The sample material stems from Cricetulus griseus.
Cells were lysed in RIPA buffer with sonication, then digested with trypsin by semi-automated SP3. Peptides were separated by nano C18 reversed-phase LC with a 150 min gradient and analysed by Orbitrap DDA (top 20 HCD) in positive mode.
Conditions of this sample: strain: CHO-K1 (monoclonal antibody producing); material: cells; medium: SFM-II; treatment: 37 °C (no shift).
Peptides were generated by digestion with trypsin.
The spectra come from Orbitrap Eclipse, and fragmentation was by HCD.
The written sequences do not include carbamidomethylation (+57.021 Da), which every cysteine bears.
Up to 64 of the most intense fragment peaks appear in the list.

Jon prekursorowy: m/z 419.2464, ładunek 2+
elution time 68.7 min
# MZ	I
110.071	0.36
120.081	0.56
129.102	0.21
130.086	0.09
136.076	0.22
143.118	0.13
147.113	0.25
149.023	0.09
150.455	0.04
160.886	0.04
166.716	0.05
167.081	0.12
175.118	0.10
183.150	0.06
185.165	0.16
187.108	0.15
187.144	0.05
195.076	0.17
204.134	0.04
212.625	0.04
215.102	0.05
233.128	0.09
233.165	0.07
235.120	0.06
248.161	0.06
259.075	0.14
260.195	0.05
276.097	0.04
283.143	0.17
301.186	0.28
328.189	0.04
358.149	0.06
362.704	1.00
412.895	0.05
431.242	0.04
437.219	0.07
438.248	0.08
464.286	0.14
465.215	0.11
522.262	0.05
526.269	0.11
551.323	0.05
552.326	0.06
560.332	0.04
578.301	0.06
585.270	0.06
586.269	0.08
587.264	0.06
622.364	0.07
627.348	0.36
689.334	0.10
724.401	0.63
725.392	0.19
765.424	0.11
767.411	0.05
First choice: IPYGFIK
Conf.: 95%
Other possibilities: -
Chemical formula: C43H64N8O9 | Calculated monoisotopic mass: 836.4796 Da | Precursor error: -1.6 ppm | Bond coverage: 5 of 6 | Precursor neutral mass: 836.478 Da
Peak annotations: 362.704 is y6++, 724.401 is y6, 120.081 is immonium F, 627.348 is y5, 147.113 is y1, 136.076 is immonium Y, 129.102 is y1-H2O, 464.286 is y4, 465.215 is PYGF internal, 130.086 is y1-NH3, 578.301 is b5, 183.150 is a2, 260.195 is y2